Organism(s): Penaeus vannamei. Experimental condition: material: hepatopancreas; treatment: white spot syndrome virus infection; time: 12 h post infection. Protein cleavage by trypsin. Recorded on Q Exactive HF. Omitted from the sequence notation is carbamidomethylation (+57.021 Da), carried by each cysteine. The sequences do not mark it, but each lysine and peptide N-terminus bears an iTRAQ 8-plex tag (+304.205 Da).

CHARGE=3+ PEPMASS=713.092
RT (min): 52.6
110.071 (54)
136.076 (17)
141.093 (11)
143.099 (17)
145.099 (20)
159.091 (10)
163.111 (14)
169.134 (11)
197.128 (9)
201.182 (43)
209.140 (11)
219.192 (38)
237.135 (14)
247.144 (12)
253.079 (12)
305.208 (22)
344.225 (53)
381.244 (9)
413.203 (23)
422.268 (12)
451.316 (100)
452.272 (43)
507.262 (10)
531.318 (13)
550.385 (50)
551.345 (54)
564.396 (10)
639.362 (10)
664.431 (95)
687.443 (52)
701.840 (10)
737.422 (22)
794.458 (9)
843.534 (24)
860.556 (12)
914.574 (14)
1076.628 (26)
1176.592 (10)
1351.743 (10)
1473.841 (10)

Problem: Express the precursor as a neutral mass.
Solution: Using (m/z − 1.00728) × 3, the mass is 2136.254 Da.

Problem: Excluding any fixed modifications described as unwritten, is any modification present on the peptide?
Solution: The answer is no.

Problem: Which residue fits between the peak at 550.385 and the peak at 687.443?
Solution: Between the peaks lies a gap of 137.058, matching histidine (H), for which the residue mass is 137.059.

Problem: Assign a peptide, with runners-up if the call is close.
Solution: FVLPVTDFAGVHVK [99%]

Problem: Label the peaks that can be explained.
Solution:
y1	451.316
y2	550.385
y3	687.443
y3(2+)	344.225
y5	843.534
y5(2+)	422.268
y6	914.574
y7(2+)	531.318
y9(2+)	639.362
y11	1473.841
y11(2+)	737.422
b1	452.272
b2	551.345
b3	664.431
b5	860.556
b7	1076.628
b10	1351.743
b12(2+)	794.458
int. PV-28	169.134
int. PV	197.128
int. VH-28	209.140
int. VH	237.135
int. PVTD	413.203
immonium H	110.071

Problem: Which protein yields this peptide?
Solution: Isoleucine--tRNA ligase, cytoplasmic (C7M84_018898, A0A3R7NPF7), residues 451 to 464; number of other genes with the same peptide: 1.

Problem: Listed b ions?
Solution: b1, b2, b3, b5, b7, b10 and b12.